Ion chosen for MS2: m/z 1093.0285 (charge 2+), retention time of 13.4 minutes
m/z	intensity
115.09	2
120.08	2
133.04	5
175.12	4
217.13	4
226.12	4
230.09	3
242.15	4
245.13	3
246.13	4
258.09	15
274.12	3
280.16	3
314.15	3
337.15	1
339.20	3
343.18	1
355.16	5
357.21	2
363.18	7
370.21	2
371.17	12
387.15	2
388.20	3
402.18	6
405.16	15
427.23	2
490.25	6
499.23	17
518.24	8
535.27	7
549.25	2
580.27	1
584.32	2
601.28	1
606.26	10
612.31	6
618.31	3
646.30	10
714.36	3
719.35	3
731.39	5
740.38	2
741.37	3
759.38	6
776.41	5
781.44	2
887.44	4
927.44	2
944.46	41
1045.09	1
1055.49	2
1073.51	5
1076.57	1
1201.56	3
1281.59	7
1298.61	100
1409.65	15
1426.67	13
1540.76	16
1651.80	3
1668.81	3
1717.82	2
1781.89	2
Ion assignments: {"imm(F)": 120.08, "imm(C(cam))": 133.04, "y1": 175.12, "a2": 217.13, "int(QP)": 226.12, "int(PC(cam)-CO)": 230.09, "int(LQ)": 242.15, "b2": 245.13, "int(PC(cam))": 258.09, "int(PQE-H2O)": 337.15, "int(LQP)": 339.20, "int(PQE)": 355.16, "y3": 363.18, "int(QLQ)": 370.21, "int(PC(cam)L)": 371.17, "b3-H2O": 387.15, "int(C(cam)LQ)": 402.18, "b3": 405.16, "a4": 490.25, "int(PC(cam)LQ)": 499.23, "b4": 518.24, "y5": 549.25, "int(PQEPQ)": 580.27, "y11++": 601.28, "y6": 606.26, "int(PC(cam)LQL)": 612.31, "a5": 618.31, "b5": 646.30, "y7": 719.35, "a6": 731.39, "int(PC(cam)LQLQ)": 740.38, "b6-H2O": 741.37, "b6": 759.38, "b7": 887.44, "y9-NH3": 927.44, "y9": 944.46, "y10-H2O": 1055.49, "y10": 1073.51, "y11": 1201.56, "y12-NH3": 1281.59, "y12": 1298.61, "y13-NH3": 1409.65, "y13": 1426.67}
Likeliest peptide: FPC(cam)LQLQPQEPQIGGEGMR - 99%
Modifications: carbamidomethylation on C3
Molecular formula: C94H149N27O29S2
Error: -1.4 ppm
Matched intensity: 84%
Bonds covered: 14 of 18

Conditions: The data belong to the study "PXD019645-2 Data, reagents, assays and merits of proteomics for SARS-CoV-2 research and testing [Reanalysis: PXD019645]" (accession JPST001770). The proteins had been digested by trypsin. Source instrument: Orbitrap Fusion Lumos.